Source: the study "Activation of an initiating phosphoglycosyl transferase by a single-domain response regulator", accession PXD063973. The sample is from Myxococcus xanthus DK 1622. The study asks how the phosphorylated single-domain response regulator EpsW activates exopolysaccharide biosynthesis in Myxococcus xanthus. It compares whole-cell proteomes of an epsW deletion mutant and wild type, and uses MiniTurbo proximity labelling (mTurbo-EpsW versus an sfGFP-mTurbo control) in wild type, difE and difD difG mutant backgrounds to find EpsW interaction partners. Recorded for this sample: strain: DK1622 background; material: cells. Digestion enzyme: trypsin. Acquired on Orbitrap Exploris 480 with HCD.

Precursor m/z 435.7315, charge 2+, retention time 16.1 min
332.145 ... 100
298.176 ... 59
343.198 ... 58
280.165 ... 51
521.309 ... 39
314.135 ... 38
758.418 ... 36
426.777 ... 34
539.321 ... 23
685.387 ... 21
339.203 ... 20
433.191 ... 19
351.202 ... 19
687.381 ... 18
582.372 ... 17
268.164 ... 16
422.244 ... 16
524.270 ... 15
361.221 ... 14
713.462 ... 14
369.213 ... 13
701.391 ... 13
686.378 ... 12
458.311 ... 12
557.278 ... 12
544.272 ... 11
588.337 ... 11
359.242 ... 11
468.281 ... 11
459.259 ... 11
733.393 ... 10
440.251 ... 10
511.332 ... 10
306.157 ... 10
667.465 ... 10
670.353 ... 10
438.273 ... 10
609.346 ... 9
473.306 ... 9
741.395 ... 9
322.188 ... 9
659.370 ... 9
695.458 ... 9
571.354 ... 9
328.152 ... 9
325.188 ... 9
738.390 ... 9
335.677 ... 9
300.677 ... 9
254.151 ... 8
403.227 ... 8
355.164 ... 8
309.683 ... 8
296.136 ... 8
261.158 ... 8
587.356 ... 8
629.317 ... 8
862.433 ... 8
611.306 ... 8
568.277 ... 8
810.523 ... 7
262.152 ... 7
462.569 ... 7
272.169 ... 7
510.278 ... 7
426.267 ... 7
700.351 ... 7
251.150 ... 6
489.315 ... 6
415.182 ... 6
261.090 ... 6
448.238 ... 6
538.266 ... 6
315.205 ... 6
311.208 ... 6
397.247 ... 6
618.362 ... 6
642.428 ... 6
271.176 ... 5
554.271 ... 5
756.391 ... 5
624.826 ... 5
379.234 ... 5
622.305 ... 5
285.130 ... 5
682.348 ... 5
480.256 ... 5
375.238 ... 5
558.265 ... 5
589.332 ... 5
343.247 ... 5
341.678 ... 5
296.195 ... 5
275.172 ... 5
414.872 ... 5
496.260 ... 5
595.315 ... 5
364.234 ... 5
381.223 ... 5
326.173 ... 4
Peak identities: 332.145 is y3 +PES | 433.191 is y4 +T | 629.317 is y6 +PV | 700.351 is y7 +A | 339.203 is b4 | 438.273 is b5 +V | 539.321 is b6 +T | 314.135 is y3-H2O | 415.182 is y4-H2O | 611.306 is y6-H2O | 682.348 is y7-H2O | 521.309 is b6-H2O | 618.362 is b7-H2O | 311.208 is a4 | 268.164 is internal APV | 280.165 is internal PVT-H2O | 298.176 is internal PVT | 328.152 is internal TPE | 369.213 is internal APVT | 524.270 is internal PVTPE
Possible identities:
* VAAPVTPES - 0.98
Modified residues: none; Molecular formula: C38H63N9O14; Mass error: -1.1 ppm; Cleavages seen: 5 of 8; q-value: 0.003; From protein: Uncharacterized protein (MXAN_6302, Q1CYU6); Position in protein: 123-131; Measured neutral mass: 869.448 Da; Termini: one end was not made by the enzyme; Order taken from the database: V1-A2, P7-S9